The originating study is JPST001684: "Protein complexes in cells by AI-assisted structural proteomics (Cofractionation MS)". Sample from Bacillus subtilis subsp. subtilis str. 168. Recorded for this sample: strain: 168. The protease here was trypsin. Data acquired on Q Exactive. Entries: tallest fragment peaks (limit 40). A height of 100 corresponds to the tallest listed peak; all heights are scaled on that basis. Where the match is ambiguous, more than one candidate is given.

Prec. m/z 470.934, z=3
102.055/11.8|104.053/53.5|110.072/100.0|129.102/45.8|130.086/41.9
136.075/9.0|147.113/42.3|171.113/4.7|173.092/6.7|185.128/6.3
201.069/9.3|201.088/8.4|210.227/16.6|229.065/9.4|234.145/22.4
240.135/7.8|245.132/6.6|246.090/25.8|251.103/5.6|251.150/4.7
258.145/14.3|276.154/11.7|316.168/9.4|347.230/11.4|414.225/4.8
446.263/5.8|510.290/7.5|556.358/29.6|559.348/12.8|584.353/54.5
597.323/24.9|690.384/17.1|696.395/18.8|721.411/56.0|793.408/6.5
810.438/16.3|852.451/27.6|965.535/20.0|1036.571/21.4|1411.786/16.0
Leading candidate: RNISIHMLAVEK (prob. 0.99)
Mods: none
Formula: C61H107N19O17S
Bonds covered: 7 of 11
Protein match: Putative dipeptidase YkvY (ykvY, O31689)
Position in protein: 93-104
Residues the ladder does not order: R1-I5
Fragment matches: y1 = 147.11 | y2 = 276.15 | y4 = 446.26 | y5 = 559.35 | y6 = 690.38 | y7^2+ = 414.23 | b5 = 584.35 | b6 = 721.41 | b7 = 852.45 | b8 = 965.54 | b9 = 1036.57 | y1-H2O = 129.10 | y1-NH3 = 130.09 | y2-H2O = 258.15 | a5 = 556.36 | internal AV = 171.11 | internal LA = 185.13 | internal ML = 245.13 | internal IH = 251.15 | internal MLA = 316.17 | E immonium = 102.06 | M immonium = 104.05 | H immonium = 110.07